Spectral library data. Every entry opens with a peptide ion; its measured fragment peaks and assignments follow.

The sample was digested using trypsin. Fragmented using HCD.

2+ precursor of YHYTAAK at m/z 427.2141
147.1124	32	y1
158.9634	9	?
159.1122	7	?
166.0608	25	?
169.1330	13	?
200.1383	5	y2-H2O
203.1271	15	?
218.1489	21	y2
228.1122	17	?
247.1070	10	internal YT-H2O
251.1492	4	?
265.1179	5	internal YT
273.1338	33	a2
284.1019	35	?
289.1858	18	y3
301.1283	100	b2
318.1439	17	internal YTA-H2O
336.1548	10	internal YTA
340.1389	4	?
345.6809	66	y6 2+
371.1964	24	?
390.2333	21	y4
407.1919	7	internal YTAA
409.6947	7	?
449.2432	9	?
455.2036	7	?
464.1929	14	b3
473.2142	10	internal HYTA
516.2574	4	?
535.2861	4	y5-H2O
544.2486	14	?
547.2295	5	b4-H2O
553.2969	62	y5
565.2357	3	b4
604.3267	9	?
618.2682	7	b5-H2O
636.2776	6	b5
671.3841	4	?
690.3588	13	y6
707.3168	5	b6
Posterior probability: 0.99

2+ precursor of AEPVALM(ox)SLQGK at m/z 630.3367
143.1176	7	internal VA-CO
147.1127	23	y1
169.1336	88	internal PV-CO
171.1117	9	internal VA
173.0918	37	a2
187.1084	6	y2-NH3
197.1284	57	internal PV
201.0854	18	b2
204.1339	26	y2
219.0799	6	?
268.1653	32	internal PVA
276.1009	11	?
282.0674	7	?
298.1387	8	b3
318.1486	25	?
332.1937	25	y3
353.2523	8	?
387.2043	7	?
389.1855	7	?
428.2913	7	?
453.0095	7	?
461.1705	11	?
498.2976	8	y10-CH4SO 2+
530.2996	59	y10 2+
530.7986	70	y10 2+ iso1
532.3076	11	y5
567.2805	22	?
615.3485	7	y6-CH4SO
679.3434	34	y6
682.8663	7	?
728.4280	12	y7-CH4SO
731.9738	8	?
792.4363	28	y7
799.4673	49	y8-CH4SO
822.3807	14	?
863.4625	100	y8
962.5342	24	y9
963.5494	11	?
995.6013	10	?
1059.5898	15	y10
Posterior probability: 0.99